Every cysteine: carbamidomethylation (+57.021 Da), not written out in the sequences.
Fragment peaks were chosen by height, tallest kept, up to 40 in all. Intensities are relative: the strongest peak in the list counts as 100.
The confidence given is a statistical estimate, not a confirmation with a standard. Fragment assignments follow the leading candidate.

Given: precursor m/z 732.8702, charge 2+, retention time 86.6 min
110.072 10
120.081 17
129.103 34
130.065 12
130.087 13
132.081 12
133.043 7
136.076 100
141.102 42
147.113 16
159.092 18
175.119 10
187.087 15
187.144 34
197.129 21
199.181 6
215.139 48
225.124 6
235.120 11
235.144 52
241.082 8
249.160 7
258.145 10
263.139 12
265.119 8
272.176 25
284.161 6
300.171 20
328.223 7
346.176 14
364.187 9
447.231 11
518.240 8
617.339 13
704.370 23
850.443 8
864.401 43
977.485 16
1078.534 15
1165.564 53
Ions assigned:
y1 +R	175.119
y4 +GQS	447.231
y6 +GL	617.339
y7 +S	704.370
y8 +C	864.401
y9 +L	977.485
y10 +T	1078.534
y11 +S	1165.564
b2 +LW	300.171
a2	272.176
int. SGL	258.145
imm C(cam)	133.043
imm W	159.092
Matches:
1. LWSTLCSGLGQSR [0.99]
PTMs: only the fixed ones | Formula: C62H101N19O20S | Calculated monoisotopic mass: 1463.7191 Da | Precursor error: +4.6 ppm | Intensity explained: 33% | Backbone bonds with an ion: 8 of 12 | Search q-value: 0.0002 | From protein: Ciliary rootlet coiled-coil protein 2 (Crocc2, F6XLV1) | Organism: Mus musculus | Precursor neutral mass: 1463.726 Da | Order taken from the database: L1-W2, G8-L9, G10-S12

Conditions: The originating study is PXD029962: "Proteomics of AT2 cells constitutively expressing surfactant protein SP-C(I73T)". The sample comes from Mus musculus. Proteomic comparison of isolated lung alveolar type 2 cells from postnatal day 21 mice. Mice carry the surfactant protein C I73T knock-in mutation, with or without AT2-specific Emc3 deletion, and are compared with controls. The aim is to see how Emc3 loss changes the proteome altered by the mutation. Recorded for this sample: strain: C57BL/6J; material: isolated lung alveolar type 2 cells; genotype: wild type (WT/CreERT). The proteins underwent trypsin digestion. The measurements used Q Exactive HF as the mass spectrometer and HCD for fragmentation.